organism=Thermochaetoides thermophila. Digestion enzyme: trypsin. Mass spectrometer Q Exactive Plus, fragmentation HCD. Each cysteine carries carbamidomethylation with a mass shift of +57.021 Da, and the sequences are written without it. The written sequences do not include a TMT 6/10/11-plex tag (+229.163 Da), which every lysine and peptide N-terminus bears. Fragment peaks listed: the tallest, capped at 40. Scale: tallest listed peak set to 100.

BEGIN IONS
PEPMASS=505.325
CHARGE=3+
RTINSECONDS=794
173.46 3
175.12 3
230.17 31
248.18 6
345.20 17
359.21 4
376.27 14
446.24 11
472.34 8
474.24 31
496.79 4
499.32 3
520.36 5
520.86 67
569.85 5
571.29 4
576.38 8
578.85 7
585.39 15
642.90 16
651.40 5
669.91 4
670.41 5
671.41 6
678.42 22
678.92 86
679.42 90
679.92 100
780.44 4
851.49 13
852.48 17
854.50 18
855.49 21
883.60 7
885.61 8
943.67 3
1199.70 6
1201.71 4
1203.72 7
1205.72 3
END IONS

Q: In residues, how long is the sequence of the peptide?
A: Number of residues: 7.

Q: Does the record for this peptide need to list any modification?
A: None.

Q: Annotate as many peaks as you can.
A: 376.27 (y1 +K) | 943.67 (y4 +PLK) | 472.34 (y4²⁺) | 520.86 (y5²⁺ +P) | 585.39 (y6²⁺ +E) | 345.20 (b1 +D) | 474.24 (b2 +E) | 571.29 (b3 +P) | 569.85 (b6²⁺ +PLK) | 576.38 (y6-H2O²⁺) | 446.24 (a2) | 499.32 (precursor-H2O³⁺) | 230.17 (tag ion)

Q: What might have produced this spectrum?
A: DEPPLKK
Match confidence: high, 95%

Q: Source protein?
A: Ubiquitin carboxyl-terminal hydrolase (CTHT_0047410, G0S9W4, Chaetomium thermophilum), residues 81 to 87.

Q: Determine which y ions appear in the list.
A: y1, y4, y5 and y6.